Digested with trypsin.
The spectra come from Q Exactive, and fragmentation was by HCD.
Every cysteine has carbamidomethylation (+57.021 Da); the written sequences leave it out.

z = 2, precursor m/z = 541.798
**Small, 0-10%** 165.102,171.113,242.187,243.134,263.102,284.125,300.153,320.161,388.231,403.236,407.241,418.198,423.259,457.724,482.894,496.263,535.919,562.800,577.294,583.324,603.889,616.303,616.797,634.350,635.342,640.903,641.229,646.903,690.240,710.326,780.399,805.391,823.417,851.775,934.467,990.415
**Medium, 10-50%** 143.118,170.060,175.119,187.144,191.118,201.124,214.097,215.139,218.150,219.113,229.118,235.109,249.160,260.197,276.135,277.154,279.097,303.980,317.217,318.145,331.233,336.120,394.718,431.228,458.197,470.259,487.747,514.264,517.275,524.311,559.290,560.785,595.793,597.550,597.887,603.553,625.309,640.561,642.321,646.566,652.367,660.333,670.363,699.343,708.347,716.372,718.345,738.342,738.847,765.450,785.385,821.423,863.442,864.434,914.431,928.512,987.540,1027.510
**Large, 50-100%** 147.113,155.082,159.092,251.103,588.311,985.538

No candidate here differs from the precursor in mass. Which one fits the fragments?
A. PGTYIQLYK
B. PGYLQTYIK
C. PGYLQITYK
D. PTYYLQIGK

Answer: B

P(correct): 0.99
Matched peaks:
y(1) 147.113
y(2) 260.197
y(3) 423.259
y(4) 524.311
y(5) 652.367
y(6) 765.450
y(7) 928.512
y(8) 985.538
b(2) 155.082
b(3) 318.145
b(4) 431.228
b(5) 559.290
b(6) 660.333
y(2)-H2O 242.187
y(5)-H2O 634.350
y(5)-NH3 635.342
b(6)-H2O 642.321
b(7)-H2O 805.391
a(4) 403.236